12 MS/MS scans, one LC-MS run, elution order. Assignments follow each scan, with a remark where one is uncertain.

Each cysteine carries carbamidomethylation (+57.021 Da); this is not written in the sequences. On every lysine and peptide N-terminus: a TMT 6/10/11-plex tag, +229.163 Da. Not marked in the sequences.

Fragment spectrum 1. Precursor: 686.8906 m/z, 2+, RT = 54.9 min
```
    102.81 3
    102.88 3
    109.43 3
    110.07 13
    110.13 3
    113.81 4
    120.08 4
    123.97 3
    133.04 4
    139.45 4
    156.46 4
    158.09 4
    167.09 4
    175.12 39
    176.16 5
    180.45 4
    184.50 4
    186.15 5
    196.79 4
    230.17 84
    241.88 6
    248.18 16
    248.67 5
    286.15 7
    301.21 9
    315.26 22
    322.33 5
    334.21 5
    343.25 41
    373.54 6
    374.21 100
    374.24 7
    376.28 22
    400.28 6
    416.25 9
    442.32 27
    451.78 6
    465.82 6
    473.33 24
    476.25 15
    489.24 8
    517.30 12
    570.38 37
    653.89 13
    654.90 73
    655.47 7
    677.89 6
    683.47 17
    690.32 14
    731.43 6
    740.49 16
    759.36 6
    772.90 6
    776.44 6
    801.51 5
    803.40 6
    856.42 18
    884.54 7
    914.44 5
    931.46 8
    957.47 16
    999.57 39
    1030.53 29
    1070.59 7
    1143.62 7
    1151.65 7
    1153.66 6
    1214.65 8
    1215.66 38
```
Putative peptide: IVQIGGSN[Deamidated]AQR
Match probability: 0.99
Mods: deamidation on N8
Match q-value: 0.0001
Protein: Tetratricopeptide repeat protein 38 (TTC38, A0ABI8A2Z4)
Position in protein: 379-389
Stretches of unproven order: G6-S7
Peak labels:
158.09 → y1-NH3
175.12 → y1
230.17 → cleaved tag
286.15 → y2-NH3
315.26 → a1
343.25 → b1
374.21 → y3
442.32 → b2
489.24 → y4
570.38 → b3
655.47 → a4
677.89 → precursor-H2O^2
683.47 → b4
690.32 → y7
740.49 → b5
803.40 → y8
884.54 → b7
914.44 → y9-NH3
931.46 → y9
999.57 → b8
1030.53 → y10
1070.59 → b9

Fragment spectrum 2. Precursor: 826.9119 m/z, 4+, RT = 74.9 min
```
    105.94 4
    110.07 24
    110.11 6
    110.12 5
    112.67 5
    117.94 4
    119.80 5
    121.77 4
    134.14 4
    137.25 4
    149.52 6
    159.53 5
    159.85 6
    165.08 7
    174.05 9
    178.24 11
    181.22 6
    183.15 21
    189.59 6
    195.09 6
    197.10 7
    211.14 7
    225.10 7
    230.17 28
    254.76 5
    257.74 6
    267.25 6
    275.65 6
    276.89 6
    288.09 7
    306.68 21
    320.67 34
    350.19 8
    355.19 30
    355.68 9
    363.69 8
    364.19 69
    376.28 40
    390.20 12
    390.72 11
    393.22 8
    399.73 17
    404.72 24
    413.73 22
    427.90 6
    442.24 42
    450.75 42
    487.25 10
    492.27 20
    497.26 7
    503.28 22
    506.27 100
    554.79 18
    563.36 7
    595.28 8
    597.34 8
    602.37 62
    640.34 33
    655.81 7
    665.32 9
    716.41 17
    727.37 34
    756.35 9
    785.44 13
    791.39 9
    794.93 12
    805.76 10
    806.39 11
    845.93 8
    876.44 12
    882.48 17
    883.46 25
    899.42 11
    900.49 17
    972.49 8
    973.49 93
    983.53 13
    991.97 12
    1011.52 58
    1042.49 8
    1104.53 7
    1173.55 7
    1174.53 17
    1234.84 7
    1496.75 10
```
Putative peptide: CLHSVGQPLTGQGEPVSHW[Dioxidation]PCNPEK
Match probability: 0.85
Mods: dioxidation on W19
Protein: phosphoenolpyruvate carboxykinase (GTP) (PCK2, A0ABI7ZXR9)
Position in protein: 210-234
Stretches of unproven order: G11-Q12, G13-E14, P15-W19, P23-E24
Peak labels:
110.07 → H immonium
183.15 → internal PL-CO
197.10 → internal HS-CO
211.14 → internal PL
225.10 → internal HS
230.17 → cleaved tag
320.67 → b3^2
350.19 → y4-NH3^2
355.19 → b4-H2O^2
364.19 → b4^2
376.28 → y1
390.20 → b1
404.72 → b5-H2O^2
413.73 → b5^2
442.24 → b6^2
487.25 → y6^2
497.26 → b7-H2O^2
503.28 → b2
506.27 → b7^2
554.79 → b8^2
602.37 → y3
640.34 → b3
655.81 → y8-H2O^2
716.41 → y4
727.37 → b4
806.39 → y11^2
876.44 → y5
883.46 → b6
899.42 → y13^2
973.49 → y6
983.53 → a7
991.97 → y15^2
1011.52 → b7
1042.49 → y16^2
1173.55 → y7-H2O
1174.53 → y7-NH3

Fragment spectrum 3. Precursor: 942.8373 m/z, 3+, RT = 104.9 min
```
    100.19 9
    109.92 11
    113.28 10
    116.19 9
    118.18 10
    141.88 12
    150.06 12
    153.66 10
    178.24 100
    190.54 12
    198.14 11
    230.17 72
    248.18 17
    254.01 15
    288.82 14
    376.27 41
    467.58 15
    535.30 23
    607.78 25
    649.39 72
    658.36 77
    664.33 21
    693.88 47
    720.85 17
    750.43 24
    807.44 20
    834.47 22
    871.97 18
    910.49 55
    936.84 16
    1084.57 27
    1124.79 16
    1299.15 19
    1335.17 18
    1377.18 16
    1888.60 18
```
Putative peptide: QIKENEN[Deamidated]AINEYSSELEK
Match probability: 0.45
Not ruled out: QIKEN[Deamidated]ENAINEYSSELEK (0.35); Q[Deamidated]IKENENAINEYSSELEK (0.10)
The doubt is over which residue is modified.
Protein: Fibrinogen beta chain (FGB, A0ABI7Z0Z5)
Position in protein: 201-218
Peak labels for the first candidate:
230.17 → cleaved tag
376.27 → y1
658.36 → b7^2
664.33 → y9^2
693.88 → b8^2
750.43 → b9^2
807.44 → b10^2
834.47 → y5
871.97 → b11^2
936.84 → precursor-H2O^3
1084.57 → y7

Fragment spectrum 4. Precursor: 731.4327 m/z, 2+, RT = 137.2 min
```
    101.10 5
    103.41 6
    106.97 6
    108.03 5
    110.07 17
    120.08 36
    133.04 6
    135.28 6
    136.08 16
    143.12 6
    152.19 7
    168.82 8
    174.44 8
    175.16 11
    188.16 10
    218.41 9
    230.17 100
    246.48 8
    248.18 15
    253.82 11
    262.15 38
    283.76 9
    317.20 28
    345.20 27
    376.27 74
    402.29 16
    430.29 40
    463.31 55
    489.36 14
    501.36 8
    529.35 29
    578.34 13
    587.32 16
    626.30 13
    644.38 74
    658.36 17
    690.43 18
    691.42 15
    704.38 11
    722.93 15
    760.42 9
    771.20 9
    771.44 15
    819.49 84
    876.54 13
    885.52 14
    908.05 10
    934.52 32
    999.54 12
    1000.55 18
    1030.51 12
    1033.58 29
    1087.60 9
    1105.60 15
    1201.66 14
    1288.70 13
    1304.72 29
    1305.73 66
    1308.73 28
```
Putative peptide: DLEALLN[Deamidated]SK
Match probability: 0.99
Mods: deamidation on N7
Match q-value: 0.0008
Protein: Lamin A/C (LMNA, A0ABI7X951)
Position in protein: 136-144
Stretches of unproven order: L2-E3
Peak labels:
230.17 → cleaved tag
317.20 → a1
345.20 → b1
376.27 → y1
430.29 → a2
463.31 → y2
578.34 → y3
587.32 → b3
658.36 → b4
691.42 → y4
771.44 → b5
999.54 → b7

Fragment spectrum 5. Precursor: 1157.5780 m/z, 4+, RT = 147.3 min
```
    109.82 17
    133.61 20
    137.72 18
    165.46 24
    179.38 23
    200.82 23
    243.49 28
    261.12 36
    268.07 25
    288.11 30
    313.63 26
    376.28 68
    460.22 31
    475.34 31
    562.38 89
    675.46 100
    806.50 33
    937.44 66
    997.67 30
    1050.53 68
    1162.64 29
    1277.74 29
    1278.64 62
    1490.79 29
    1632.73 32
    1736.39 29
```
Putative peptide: GDFTETGLVEPVNIVDNGDGTHTVTYTPSQEGPYMISVK via the M+1 peak
Match probability: 0.30
Not ruled out: GDFTETGLVEPVNIVDN[Deamidated]GDGTHTVTYTPSQEGPYMISVK (0.25)
Deamidation and a 13C precursor both add about 1 Da.
Peak labels for the first candidate:
261.12 → internal PY
376.28 → y1
475.34 → y2
562.38 → y3
675.46 → y4
806.50 → y5
937.44 → b7
1050.53 → b8
1278.64 → b10

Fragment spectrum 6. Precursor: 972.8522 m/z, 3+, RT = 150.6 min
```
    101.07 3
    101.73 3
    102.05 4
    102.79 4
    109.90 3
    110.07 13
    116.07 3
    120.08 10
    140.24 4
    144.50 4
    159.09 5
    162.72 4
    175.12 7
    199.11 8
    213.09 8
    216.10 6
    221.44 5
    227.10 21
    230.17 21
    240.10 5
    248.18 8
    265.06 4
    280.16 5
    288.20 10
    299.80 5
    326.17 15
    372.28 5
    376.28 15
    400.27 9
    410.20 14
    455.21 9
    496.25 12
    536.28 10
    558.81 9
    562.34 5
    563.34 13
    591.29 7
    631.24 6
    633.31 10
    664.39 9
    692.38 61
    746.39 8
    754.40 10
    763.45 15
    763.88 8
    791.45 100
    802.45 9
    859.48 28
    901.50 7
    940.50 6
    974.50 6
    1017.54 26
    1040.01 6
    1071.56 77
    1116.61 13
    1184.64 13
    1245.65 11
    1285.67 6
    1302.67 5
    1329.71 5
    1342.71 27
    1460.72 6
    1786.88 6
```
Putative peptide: GLYEVPEVETNLGTIPDLLHSAYR via the M+1 peak
Match probability: 0.99
Mods: only the fixed ones
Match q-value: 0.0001
Protein: RAB3 GTPase activating non-catalytic protein subunit 2 (RAB3GAP2, A0ABI7W399)
Position in protein: 979-1002
Stretches of unproven order: G1-L2, P6-E7, T10-L12, G13-T14, S21-Y23
Peak labels:
102.05 → E immonium
110.07 → H immonium
175.12 → y1
199.11 → internal PE-CO
213.09 → internal PD
216.10 → internal TN
227.10 → internal PE
230.17 → cleaved tag
326.17 → internal EVP
372.28 → a2
400.27 → b2
455.21 → internal EVPE
496.25 → y4
536.28 → y9^2
563.34 → b3
633.31 → y5
664.39 → a4
692.38 → b4
746.39 → y6
763.45 → a5
791.45 → b5
859.48 → y7
974.50 → y8
1017.54 → b7
1071.56 → y9
1116.61 → b8
1184.64 → y10
1245.65 → b9
1342.71 → y12

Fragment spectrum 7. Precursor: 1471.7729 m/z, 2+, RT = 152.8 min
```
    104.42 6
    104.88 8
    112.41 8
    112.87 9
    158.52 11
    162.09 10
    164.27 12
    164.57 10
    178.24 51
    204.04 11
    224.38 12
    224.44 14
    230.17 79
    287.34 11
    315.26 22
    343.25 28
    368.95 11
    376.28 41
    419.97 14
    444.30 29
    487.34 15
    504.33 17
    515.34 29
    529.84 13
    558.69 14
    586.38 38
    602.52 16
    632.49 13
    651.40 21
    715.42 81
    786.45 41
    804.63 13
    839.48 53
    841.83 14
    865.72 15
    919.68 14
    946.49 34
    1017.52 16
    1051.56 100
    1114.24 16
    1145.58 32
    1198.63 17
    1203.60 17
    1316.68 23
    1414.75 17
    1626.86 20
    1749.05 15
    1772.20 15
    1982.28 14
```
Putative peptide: ITAAEACAQGLVTEVFPDSTFQK via the M+1 peak
Match probability: 0.99
Mods: only the fixed ones
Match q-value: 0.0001
Protein: Enoyl-CoA delta isomerase 2 (ECI2, A0ABI8A2R4)
Position in protein: 394-416
Stretches of unproven order: G10-L11, T13-V15, P17-D18, S19-T20
Peak labels:
230.17 → cleaved tag
315.26 → a1
343.25 → b1
376.28 → y1
444.30 → b2
487.34 → a3
504.33 → y2
515.34 → b3
586.38 → b4
651.40 → y3
715.42 → b5
786.45 → b6
839.48 → y5
946.49 → b7
1017.52 → b8
1051.56 → y7
1145.58 → b9
1198.63 → y8
1414.75 → b12
1626.86 → y12

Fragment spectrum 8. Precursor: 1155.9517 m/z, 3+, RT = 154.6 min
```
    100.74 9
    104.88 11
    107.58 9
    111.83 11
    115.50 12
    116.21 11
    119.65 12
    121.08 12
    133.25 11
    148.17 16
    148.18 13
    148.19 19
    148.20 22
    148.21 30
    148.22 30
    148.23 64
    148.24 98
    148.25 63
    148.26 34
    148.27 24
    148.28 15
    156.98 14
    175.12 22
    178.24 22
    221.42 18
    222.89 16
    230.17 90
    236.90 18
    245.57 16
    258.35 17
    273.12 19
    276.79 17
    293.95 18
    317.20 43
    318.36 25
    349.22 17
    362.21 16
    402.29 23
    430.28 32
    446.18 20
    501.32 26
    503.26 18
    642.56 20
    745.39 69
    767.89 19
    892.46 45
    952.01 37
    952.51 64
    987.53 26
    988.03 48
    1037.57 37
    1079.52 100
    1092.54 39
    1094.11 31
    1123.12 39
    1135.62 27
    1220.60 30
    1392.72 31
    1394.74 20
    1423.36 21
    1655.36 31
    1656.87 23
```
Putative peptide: SLAEDFAEQPIKDAVITVPAFFNQAER via the M+1 peak
Match probability: 0.90
Mods: only the fixed ones
Protein: Hypoxia up-regulated protein 1 (HYOU1, A0ABI7ZPE1)
Position in protein: 159-185
Stretches of unproven order: E4-D5, A7-E8, P10-D13, I16-V18, P19-N23, Q24-E26
Peak labels:
175.12 → y1
230.17 → cleaved tag
317.20 → b1
402.29 → a2
430.28 → b2
501.32 → b3
503.26 → y4
745.39 → b5
892.46 → b6
952.01 → b13^2
952.51 → b13^2+i
987.53 → b14^2
988.03 → b14^2+i
1079.52 → y9
1092.54 → b8
1123.12 → y18^2
1135.62 → b17-NH3^2
1220.60 → b9
1392.72 → y12

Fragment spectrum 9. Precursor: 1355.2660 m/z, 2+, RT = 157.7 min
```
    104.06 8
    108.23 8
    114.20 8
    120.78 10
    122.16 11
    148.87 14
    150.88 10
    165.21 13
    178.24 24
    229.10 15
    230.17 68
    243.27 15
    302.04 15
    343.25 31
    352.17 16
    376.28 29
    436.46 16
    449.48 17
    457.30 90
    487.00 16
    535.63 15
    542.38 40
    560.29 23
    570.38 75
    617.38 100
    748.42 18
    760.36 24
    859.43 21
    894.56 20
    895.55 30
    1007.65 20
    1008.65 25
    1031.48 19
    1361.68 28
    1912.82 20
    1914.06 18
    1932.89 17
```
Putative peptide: LNLPINIVGLAPLCENMPSGK via the M+1 peak
Match probability: 0.90
Mods: only the fixed ones
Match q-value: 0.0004
Protein: Cytosol aminopeptidase (LAP3, A0ABI7ZES9)
Position in protein: 340-360
Stretches of unproven order: P4-N6, V8-A11, P12-N16, P18-G20
Peak labels:
230.17 → cleaved tag
343.25 → b1
376.28 → y1
457.30 → b2
542.38 → a3
570.38 → b3
617.38 → y4
748.42 → y5
894.56 → b6
1007.65 → b7
1008.65 → b7+i
1361.68 → y10

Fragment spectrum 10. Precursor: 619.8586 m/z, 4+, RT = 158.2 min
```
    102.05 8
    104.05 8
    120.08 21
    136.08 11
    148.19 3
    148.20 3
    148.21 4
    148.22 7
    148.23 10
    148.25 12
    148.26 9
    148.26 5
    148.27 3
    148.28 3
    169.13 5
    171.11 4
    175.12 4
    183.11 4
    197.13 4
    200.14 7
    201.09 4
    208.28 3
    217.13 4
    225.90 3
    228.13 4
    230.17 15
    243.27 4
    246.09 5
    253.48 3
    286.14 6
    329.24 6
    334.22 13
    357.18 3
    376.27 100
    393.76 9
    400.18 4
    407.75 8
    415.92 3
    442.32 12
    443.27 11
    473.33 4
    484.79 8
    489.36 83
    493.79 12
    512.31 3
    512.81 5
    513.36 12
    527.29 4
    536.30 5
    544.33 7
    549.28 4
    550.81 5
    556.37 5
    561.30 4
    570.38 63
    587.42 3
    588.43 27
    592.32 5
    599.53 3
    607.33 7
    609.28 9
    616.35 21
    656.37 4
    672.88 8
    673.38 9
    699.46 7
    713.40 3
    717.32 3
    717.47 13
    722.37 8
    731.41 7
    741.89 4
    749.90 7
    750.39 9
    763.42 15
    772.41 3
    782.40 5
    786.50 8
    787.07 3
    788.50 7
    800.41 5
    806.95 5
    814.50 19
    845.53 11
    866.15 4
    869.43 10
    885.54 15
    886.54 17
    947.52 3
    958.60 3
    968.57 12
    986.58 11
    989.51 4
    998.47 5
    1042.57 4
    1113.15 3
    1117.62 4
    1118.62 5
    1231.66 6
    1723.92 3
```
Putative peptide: VLAGPFATMNLGDLGAEVIK via the M+2 peak
Match probability: 0.99
Mods: only the fixed ones
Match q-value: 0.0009
Protein: Succinyl-CoA:glutarate-CoA transferase (SUGCT, A0ABI7XEL0)
Position in protein: 52-71
Stretches of unproven order: P5-F6, L11-L14
Peak labels:
102.05 → E immonium
104.05 → M immonium
120.08 → F immonium
171.11 → internal LG
200.14 → internal NL-CO
201.09 → internal AE
228.13 → internal NL
230.17 → cleaved tag
246.09 → internal MN
286.14 → internal LGD
329.24 → b1
357.18 → internal DLGA
376.27 → y1
400.18 → internal NLGD
442.32 → b2
489.36 → y2
513.36 → b3
570.38 → b4
588.43 → y3
699.46 → y4-H2O
717.47 → y4
786.50 → a6
788.50 → y5
814.50 → b6
845.53 → y6
885.54 → b7
886.54 → b7+i
968.57 → b8-H2O
986.58 → b8
1117.62 → b9
1118.62 → b9+i
1231.66 → b10

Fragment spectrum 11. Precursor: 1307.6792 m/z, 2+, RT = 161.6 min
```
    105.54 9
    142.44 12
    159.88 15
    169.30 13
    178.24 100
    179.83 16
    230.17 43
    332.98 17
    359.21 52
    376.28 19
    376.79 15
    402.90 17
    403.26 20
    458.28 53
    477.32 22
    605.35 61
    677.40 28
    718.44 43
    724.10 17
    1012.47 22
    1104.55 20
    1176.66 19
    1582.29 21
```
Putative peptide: EVFIQTLDDLTWMDAETK via the M+1 peak
Match probability: 0.90
Mods: only the fixed ones
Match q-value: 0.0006
Protein: Neprilysin (MME, A0ABI7WS94)
Position in protein: 448-465
Stretches of unproven order: Q5-D14, A15-E16
Peak labels:
230.17 → cleaved tag
359.21 → b1
376.28 → y1
458.28 → b2
477.32 → y2
605.35 → b3
677.40 → y4
718.44 → b4

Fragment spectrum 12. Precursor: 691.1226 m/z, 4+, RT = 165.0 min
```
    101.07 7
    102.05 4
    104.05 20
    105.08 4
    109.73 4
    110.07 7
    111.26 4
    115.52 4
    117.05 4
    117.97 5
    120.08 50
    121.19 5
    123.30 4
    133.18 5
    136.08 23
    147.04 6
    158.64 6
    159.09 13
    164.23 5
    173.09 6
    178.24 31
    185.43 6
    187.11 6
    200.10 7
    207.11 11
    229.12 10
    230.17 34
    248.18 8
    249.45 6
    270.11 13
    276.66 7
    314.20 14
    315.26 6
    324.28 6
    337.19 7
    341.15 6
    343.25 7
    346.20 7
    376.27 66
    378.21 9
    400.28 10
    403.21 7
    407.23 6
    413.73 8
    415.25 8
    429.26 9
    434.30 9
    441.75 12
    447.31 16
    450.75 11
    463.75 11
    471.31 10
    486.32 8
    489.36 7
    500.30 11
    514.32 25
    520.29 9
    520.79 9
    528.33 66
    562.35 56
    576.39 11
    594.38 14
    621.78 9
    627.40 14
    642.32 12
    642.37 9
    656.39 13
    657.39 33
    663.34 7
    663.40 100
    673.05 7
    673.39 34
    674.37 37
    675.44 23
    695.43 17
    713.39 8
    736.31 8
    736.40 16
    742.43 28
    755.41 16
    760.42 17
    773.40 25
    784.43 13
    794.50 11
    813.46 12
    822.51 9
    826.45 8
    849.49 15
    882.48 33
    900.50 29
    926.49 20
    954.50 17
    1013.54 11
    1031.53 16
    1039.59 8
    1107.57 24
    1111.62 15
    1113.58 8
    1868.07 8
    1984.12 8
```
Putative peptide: GQVIDASMVEGTAYLSSFLWK via the M+1 peak
Match probability: 0.99
Mods: only the fixed ones
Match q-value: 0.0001
Protein: Alpha-methylacyl-CoA racemase (SLC45A2, A0ABI7Y157)
Position in protein: 177-197
Stretches of unproven order: G1-Q2, V9-S17
Peak labels:
101.07 → Q immonium
102.05 → E immonium
104.05 → M immonium
120.08 → F immonium
136.08 → Y immonium
159.09 → W immonium
230.17 → cleaved tag
376.27 → y1
415.25 → b2
486.32 → a3
514.32 → b3
562.35 → y2
627.40 → b4
675.44 → y3
742.43 → b5
813.46 → b6
822.51 → y4
882.48 → b7-H2O
900.50 → b7
1031.53 → b8
1113.58 → b9-NH3

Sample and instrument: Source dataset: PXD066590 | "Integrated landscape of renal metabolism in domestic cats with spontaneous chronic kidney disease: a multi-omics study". The sample originates from Felis catus. Conditions of this sample: material: kidney cortex. The proteins had been digested by trypsin. These spectra were measured on Orbitrap Fusion Lumos.